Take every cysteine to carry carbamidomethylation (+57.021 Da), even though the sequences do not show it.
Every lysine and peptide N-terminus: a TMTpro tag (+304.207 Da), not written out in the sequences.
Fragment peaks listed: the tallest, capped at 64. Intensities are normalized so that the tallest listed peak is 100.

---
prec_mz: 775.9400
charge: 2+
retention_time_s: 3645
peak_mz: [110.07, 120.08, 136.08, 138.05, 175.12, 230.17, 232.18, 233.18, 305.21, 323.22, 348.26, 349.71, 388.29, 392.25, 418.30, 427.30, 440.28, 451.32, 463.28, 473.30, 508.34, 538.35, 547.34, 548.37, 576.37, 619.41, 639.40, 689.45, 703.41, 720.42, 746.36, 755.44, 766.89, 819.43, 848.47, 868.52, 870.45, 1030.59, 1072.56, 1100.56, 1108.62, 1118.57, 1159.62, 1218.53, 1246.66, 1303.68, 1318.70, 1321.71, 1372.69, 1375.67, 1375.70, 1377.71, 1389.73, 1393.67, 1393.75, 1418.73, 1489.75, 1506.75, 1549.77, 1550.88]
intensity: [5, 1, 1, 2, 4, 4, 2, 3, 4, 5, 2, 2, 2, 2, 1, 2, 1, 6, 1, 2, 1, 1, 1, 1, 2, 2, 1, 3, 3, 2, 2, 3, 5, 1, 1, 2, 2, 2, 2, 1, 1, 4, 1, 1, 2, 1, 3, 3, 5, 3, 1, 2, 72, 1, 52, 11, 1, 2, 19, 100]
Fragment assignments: 451.32: y1, 1030.59: y6, 392.25: b1, 870.45: b5, 1100.56: b7, 1072.56: a7, 1550.88: parent, 305.21: intact tag
Possible identities:
  SEVVEMVK with a sodium ion in place of a proton (+21.982 Da); the site is not settled: 40%
Observed mass: 1549.865 Da

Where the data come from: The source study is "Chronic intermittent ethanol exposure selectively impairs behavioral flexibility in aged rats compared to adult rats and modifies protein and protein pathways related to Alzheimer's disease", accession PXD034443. The sample was obtained from Rattus norvegicus. Recorded for this sample: material: hippocampus; time: aged (70 weeks old at start); tmt mix: ethanol gavage and water gavage rats; fraction: 23. Enzymatic digestion was performed using trypsin. Mass spectrometer used: Q Exactive HF.